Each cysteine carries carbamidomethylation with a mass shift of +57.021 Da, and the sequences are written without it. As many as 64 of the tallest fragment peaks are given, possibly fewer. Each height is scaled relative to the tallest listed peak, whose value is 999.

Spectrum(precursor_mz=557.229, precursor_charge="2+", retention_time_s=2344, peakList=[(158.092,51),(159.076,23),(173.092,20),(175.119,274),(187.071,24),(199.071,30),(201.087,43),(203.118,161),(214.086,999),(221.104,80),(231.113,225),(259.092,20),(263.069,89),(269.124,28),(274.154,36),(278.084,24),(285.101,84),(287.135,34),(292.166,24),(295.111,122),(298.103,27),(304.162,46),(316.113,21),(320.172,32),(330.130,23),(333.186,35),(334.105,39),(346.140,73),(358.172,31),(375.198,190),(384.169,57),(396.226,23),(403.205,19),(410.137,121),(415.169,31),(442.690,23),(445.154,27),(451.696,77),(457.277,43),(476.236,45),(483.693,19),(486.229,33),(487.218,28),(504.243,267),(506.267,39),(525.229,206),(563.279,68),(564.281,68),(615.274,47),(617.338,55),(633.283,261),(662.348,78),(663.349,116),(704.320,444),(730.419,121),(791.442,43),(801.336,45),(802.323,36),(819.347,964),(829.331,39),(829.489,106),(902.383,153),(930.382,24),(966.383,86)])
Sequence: FM[Oxidation]DAEEAER
Certainty: 99%
Modified residues: oxidation on M2; Theoretical neutral mass: 1112.4444 Da; Share of listed intensity explained: 62%; Backbone bonds with an ion: 8 of 8; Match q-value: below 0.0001; Observed mass: 1112.443 Da; Residues whose order the peaks leave open: none
Fragment assignments: y1 175.119, y2 304.162, y3 375.198, y4 504.243, y5 633.283, y6 704.320, y7 819.347, y8 966.383, y8++ 483.693, b2 295.111, b3 410.137, y1-NH3 158.092, y2-NH3 287.135, y3-NH3 358.172, y4-H2O 486.229, y4-NH3 487.218, y5-H2O 615.274, y7-H2O 801.336, y7-NH3 802.323, y8-CH4SO 902.383, y8-CH4SO++ 451.696, b2-CH4SO 231.113, b3-CH4SO 346.140, precursor-CH4SO++ 525.229, DA-CO internal 159.076, AE-CO internal 173.092, DA internal 187.071, AE internal 201.087, EE internal 259.092, M[Oxidation]D internal 263.069, DAE-H2O internal 298.103, DAE internal 316.113, AEE internal 330.130, M[Oxidation]DA internal 334.105, DAEE internal 445.154

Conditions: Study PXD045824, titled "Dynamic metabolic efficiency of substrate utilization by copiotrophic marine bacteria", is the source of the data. Species in the dataset: Alteromonas macleodii and Ruegeria pomeroyi DSS-3. Sample details: strain: DSS-3; material: cells; medium: acetate. Enzyme used for proteolysis: trypsin. Data acquired on Orbitrap Fusion.